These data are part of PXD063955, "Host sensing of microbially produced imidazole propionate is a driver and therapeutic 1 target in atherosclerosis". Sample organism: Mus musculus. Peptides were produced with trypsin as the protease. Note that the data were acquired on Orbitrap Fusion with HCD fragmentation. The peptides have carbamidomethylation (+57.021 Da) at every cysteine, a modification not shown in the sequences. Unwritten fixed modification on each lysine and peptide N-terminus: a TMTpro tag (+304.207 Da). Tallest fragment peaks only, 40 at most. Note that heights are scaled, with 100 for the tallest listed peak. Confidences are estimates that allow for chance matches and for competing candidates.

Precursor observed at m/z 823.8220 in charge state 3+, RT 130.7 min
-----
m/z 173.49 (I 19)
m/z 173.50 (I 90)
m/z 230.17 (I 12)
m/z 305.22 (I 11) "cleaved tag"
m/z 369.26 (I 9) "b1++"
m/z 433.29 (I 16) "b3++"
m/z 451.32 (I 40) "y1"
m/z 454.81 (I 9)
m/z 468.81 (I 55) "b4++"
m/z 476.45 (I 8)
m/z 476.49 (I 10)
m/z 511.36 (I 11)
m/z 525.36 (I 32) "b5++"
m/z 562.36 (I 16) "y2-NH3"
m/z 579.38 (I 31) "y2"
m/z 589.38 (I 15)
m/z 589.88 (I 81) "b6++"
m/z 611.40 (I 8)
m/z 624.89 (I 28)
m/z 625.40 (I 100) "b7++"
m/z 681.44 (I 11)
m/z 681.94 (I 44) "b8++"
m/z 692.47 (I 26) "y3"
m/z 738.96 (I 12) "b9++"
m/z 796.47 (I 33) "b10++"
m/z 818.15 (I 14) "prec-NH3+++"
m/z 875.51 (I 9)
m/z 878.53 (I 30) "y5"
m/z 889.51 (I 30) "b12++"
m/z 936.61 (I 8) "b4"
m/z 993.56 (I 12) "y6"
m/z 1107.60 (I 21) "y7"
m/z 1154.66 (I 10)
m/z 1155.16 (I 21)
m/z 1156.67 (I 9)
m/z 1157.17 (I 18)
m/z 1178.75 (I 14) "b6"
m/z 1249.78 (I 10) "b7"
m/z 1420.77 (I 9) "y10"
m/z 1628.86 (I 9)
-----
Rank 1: KGAAIEALNDGELQK
Assignment confidence: almost certain, 99%
Molecular formula: C90[13C]21H188N22[15N]6O33
Precursor error: +0.9 ppm
Share of listed intensity explained: 69%
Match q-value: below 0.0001
Protein match: Hsc70-interacting protein (St13, Q99L47)
Position in protein: 117-131
Taxon: Mus musculus
Measured neutral mass: 2468.444 Da
Residues the ladder does not order: G2-A3, G11-E12